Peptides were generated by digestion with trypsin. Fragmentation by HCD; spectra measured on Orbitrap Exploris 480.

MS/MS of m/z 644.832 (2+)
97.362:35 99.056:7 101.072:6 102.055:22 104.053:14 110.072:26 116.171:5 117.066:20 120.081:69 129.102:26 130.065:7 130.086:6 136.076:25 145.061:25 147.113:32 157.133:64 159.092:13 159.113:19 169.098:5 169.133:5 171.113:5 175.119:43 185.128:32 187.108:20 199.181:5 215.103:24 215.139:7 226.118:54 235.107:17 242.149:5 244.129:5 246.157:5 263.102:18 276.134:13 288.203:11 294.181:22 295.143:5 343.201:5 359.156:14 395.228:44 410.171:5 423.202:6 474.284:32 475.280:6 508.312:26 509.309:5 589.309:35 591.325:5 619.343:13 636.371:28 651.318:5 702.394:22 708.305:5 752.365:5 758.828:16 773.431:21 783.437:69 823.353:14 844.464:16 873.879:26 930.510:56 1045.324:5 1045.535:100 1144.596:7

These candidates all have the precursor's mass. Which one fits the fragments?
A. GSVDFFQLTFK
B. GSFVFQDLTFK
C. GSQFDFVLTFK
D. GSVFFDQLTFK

Answer A: GSVDFFQLTFK. Matched b and y fragment ions: 12 for A, 6 for B, 6 for C and 9 for D.

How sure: secure
Assignments: 101.072: imm. Q, 117.066: a_2, 120.081: imm. F, 129.102: y_1-H2O, 130.086: y_1-NH3, 145.061: b_2, 147.113: y_1, 159.113: int. SV-CO, 169.098: int. SV-H2O, 187.108: int. SV, 215.103: int. VD, 215.139: int. LT, 226.118: b_3-H2O, 235.107: int. DF-CO, 242.149: int. QL, 244.129: b_3, 263.102: int. DF, 276.134: int. FQ, 294.181: y_2, 295.143: int. FF, 359.156: b_4, 395.228: y_3, 410.171: int. DFF, 423.202: int. FFQ, 508.312: y_4, 619.343: y_5-NH3, 636.371: y_5, 783.437: y_6, 930.510: y_7, 1045.535: y_8, 1144.596: y_9